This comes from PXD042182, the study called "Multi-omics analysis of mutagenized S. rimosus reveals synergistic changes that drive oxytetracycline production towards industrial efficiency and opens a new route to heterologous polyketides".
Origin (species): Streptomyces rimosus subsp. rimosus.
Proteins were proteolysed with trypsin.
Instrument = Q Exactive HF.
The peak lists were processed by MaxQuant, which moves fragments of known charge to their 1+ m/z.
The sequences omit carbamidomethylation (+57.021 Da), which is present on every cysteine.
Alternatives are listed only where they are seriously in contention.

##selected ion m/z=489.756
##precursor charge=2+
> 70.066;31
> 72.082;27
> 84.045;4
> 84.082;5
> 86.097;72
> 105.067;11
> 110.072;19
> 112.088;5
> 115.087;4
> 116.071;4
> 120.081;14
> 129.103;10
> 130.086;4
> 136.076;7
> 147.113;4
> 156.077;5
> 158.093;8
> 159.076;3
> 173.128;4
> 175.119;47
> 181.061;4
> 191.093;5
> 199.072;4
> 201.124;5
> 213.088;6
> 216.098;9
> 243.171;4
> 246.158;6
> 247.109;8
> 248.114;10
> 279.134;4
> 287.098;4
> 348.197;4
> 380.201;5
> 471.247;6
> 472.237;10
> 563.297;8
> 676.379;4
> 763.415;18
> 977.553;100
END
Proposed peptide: SQSLGSMLR
Confidence: secure
Formula: C39H71N13O14S
Cleavages seen: 4 of 8
Organism: Streptomyces rimosus
Order not fixed by the main ion series: S1-Q2, G5-L8
Marked peaks:
- L/I immonium, 86.10
- y1, 175.12
- y7, 763.42
- b2, 216.10
- y1-17, 158.09
- y5, 563.30
- R-17 immonium, 112.09
- y6, 676.38
- Q-17 immonium, 84.05
- b2-17, 199.07